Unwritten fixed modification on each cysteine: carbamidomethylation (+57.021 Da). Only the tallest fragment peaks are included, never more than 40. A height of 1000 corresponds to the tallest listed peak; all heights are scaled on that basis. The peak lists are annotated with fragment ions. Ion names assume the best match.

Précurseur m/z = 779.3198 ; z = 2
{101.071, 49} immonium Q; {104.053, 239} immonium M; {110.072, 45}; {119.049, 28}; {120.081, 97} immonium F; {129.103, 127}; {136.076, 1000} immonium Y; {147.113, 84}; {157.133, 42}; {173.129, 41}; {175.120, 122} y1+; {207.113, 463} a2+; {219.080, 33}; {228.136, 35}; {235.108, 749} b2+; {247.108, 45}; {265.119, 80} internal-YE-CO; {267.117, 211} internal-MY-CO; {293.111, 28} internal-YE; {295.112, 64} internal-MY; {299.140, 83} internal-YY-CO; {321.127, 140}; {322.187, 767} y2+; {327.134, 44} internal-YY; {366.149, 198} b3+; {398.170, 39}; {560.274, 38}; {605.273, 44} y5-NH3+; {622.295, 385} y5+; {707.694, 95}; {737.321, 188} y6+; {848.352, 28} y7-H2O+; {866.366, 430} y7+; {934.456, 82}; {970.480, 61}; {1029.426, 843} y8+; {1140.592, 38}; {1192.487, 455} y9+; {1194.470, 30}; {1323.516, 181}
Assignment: YAMYYEDQGDFR (99%)
Mods: none; Calculated monoisotopic mass: 1556.6242 Da; Backbone bonds with an ion: 8 of 11; Measured neutral mass: 1556.625 Da; Stretches of unproven order: Y1-A2, Q8-D10

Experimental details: Species of origin: Trypanosoma brucei. Sample details: material: cells; time: bloodstream form. Enzyme: trypsin. MS/MS acquired on Q Exactive. Charge deconvolution was applied to those fragments whose charge was readable.